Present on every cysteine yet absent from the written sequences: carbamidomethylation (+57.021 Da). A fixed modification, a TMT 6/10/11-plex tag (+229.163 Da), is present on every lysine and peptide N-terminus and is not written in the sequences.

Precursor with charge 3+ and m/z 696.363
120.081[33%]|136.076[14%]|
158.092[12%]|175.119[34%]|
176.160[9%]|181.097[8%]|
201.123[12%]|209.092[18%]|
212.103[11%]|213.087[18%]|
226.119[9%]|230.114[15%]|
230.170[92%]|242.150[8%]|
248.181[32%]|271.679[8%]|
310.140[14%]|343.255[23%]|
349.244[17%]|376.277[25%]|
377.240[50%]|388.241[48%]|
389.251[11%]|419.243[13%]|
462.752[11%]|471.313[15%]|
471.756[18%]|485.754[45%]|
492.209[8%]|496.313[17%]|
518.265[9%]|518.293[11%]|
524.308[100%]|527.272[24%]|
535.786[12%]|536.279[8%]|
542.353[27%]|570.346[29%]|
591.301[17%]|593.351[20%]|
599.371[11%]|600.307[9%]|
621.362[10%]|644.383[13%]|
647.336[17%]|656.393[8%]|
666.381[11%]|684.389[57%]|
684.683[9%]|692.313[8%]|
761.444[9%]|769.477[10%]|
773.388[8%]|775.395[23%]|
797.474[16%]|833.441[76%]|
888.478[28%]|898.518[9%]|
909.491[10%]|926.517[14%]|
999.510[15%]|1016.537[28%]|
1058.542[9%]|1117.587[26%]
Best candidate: FFPPDHTQLQEELTR, probability 0.99
Molecular formula: C92[13C]4H144N23[15N]O28 | Bonds covered: 12 of 14 | Protein: FERM, ARHGEF and pleckstrin domain-containing protein 1 (Farp1, F1LYQ8) | Protein's organism: Rattus norvegicus | Order taken from the database: P4-D5, L13-T14
Peak annotations: immonium F = 120.081; y1-17 = 158.092; y1 = 175.119; int(TQ-18) = 212.103; int(PD) = 213.087; int(TQ) = 230.114; intact tag = 230.170; int(QL) = 242.150; int(PPD) = 310.140; a1 = 349.244; b1 = 377.240; y3 = 389.251; b6(2+) = 485.754; a2 = 496.313; y4 = 518.293; b2 = 524.308; b7-18(2+) = 527.272; b7(2+) = 536.279; b8-18(2+) = 591.301; b8(2+) = 600.307; b3 = 621.362; y5 = 647.336; y13-18(2+) = 773.388; y6 = 775.395; b5 = 833.441; y7 = 888.478; y8-17 = 999.510; y8 = 1016.537; y9 = 1117.587

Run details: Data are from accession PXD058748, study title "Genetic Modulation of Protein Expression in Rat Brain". The analysed material came from Rattus norvegicus. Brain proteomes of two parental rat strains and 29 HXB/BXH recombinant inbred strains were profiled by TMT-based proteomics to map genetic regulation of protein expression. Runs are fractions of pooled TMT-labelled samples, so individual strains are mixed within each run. The sample: material: whole brain. The peptides result from digestion with trypsin. Spectra were recorded on Orbitrap Fusion using HCD fragmentation.